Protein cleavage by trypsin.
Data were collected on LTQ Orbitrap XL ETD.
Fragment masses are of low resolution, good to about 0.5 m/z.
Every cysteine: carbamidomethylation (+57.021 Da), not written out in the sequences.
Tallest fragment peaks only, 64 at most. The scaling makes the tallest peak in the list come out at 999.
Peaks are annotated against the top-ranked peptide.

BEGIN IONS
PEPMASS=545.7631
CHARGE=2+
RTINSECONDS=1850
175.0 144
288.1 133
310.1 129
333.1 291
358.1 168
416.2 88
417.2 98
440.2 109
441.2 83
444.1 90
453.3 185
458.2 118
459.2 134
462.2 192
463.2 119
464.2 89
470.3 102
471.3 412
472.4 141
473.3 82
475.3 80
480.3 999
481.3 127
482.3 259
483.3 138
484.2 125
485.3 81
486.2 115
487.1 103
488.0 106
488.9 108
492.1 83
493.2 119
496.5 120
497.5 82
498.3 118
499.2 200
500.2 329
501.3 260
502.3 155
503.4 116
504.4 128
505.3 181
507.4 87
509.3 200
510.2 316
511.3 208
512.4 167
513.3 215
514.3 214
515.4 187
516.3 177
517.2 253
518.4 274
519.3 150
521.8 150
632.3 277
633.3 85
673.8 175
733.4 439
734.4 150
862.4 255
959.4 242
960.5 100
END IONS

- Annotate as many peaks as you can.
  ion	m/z
y1 +R	175.0
y3 +GT	333.1
y4 +E	462.2
y6 +VA	632.3
y7 +T	733.4
y8 +E	862.4
y9 +P	959.4
y9^2	480.3
b3 +MPE	358.1
b4 +T	459.2
y9-18^2	471.3
y6 iso1	633.3
y7 iso1	734.4
y9 iso1	960.5

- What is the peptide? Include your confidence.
  1) MPETVAEGTR (99%)